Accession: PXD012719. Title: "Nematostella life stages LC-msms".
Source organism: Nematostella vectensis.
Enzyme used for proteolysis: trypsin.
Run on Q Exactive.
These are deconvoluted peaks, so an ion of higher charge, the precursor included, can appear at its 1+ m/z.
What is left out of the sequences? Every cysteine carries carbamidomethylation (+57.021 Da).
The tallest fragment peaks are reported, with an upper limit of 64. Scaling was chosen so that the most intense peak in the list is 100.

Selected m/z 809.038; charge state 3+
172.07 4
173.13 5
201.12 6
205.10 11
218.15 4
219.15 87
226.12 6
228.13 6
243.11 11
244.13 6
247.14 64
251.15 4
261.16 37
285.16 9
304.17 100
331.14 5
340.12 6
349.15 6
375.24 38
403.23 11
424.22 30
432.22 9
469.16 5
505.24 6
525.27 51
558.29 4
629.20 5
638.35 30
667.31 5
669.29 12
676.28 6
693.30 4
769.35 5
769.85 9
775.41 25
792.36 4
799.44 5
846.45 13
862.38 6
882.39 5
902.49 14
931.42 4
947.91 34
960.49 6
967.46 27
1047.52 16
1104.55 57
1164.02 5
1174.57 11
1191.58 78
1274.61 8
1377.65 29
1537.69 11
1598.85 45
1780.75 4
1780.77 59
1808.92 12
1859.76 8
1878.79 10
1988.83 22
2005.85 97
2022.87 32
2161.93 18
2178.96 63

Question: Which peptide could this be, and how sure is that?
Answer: VFGVQNGGECWSGSNAHLTYNK
Match confidence: firm

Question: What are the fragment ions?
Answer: y2 261.16 | y3 424.22 | y4 525.27 | y5 638.35 | y6 775.41 | y7 846.45 | y8 960.49 | y9 1047.52 | y10 1104.55 | y11 1191.58 | y12 1377.65 | y13 1537.69 | y13++ 769.35 | y15++ 862.38 | y16 1780.77 | y17++ 947.91 | y18 2022.87 | y20 2178.96 | b2 247.14 | b3 304.17 | b4 403.23 | y2-NH3 244.13 | y18-NH3 2005.85 | y20-NH3 2161.93 | a2 219.15 | a4 375.24 | int(NG) 172.07 | int(FG) 205.10 | int(VQ) 228.13 | int(QN) 243.11 | int(HL) 251.15 | int(GVQ) 285.16 | int(FGVQ) 432.22

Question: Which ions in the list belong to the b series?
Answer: b2, b3 and b4.